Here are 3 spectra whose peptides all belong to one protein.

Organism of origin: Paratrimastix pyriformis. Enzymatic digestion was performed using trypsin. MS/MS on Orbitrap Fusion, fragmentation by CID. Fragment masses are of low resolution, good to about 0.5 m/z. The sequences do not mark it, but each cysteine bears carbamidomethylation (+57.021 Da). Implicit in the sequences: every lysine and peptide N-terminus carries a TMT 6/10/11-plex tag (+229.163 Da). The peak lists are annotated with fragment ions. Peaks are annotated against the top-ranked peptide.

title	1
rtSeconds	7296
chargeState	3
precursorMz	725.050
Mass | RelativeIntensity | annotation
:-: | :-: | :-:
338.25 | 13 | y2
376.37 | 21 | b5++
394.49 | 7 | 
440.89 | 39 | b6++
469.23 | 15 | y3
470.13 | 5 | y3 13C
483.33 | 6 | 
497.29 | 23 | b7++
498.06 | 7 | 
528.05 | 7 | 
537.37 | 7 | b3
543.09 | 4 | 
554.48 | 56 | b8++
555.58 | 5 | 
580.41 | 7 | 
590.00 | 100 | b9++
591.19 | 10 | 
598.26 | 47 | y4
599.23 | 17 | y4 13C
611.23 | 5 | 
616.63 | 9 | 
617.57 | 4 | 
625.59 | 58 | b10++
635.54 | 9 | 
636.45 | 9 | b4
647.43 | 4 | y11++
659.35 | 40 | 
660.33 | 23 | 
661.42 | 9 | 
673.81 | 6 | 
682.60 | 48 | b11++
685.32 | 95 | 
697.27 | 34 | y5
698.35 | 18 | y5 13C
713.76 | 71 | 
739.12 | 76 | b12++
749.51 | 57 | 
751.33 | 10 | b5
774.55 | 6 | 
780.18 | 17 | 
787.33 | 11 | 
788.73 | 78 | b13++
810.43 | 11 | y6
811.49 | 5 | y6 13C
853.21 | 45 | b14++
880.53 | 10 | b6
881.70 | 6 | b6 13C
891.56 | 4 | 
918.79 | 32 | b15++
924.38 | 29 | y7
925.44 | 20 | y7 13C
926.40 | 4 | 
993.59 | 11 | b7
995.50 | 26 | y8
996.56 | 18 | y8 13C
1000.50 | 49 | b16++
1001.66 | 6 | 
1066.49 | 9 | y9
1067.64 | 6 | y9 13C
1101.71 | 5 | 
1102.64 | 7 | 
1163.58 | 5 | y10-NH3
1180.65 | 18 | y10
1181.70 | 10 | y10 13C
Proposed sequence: HGLVDEINAANLVEMYR
P(correct): 0.99

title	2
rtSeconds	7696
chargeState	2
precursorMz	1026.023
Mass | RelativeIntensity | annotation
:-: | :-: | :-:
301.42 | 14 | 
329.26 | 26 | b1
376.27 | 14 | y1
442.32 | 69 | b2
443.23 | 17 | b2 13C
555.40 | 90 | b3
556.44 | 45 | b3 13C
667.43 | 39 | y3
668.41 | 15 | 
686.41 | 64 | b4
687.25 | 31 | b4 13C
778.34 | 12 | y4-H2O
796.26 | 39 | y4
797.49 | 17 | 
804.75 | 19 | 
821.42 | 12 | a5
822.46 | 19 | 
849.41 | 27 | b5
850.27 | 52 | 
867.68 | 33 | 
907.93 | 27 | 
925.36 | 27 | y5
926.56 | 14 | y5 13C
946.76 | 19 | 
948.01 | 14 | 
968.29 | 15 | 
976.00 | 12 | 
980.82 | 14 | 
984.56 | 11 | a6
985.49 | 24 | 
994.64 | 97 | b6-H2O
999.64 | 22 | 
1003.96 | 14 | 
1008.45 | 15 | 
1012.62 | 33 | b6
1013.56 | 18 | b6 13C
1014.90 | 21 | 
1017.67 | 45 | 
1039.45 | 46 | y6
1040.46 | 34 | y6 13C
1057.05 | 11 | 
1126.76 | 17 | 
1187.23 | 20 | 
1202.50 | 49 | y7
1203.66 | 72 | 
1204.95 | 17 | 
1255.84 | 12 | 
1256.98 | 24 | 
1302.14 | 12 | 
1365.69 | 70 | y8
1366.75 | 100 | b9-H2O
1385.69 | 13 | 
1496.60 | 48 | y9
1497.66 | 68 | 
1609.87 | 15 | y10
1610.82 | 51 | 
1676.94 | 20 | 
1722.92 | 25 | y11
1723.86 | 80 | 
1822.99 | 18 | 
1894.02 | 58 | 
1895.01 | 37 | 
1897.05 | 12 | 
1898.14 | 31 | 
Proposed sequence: VLLMYYNEECMK
P(correct): 0.99

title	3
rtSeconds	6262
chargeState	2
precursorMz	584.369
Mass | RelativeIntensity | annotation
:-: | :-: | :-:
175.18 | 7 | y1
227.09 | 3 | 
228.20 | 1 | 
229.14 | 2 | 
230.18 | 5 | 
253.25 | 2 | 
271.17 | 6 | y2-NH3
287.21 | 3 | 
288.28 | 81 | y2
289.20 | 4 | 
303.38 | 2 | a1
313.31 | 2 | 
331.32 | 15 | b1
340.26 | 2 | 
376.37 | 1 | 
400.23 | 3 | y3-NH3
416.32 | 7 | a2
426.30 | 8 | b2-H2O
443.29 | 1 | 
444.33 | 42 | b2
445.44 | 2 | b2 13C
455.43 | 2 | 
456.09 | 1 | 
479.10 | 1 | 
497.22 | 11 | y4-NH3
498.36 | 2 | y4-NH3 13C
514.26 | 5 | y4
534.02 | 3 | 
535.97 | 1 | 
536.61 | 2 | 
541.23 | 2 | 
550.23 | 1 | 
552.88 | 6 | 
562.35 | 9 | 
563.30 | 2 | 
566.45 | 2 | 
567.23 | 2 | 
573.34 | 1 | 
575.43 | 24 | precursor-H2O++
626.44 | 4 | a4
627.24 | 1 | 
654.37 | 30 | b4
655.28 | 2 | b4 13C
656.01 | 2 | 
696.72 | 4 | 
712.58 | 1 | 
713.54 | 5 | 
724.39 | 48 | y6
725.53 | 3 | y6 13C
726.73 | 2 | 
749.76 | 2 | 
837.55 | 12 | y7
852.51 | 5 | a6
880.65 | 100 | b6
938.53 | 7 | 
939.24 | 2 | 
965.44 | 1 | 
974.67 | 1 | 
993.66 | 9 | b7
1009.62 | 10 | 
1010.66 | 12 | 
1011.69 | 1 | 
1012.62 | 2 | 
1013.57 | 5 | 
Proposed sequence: TIPIPEIR
P(correct): 0.99

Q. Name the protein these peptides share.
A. protein disulfide-isomerase (PAPYR_2003, A0ABQ8UVN5).

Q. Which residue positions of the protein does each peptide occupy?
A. TIPIPEIR (37-44), VLLMYYNEECMK (58-69), HGLVDEINAANLVEMYR (228-244).

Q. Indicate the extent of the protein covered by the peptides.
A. 37 of 505 amino acid residues (7%).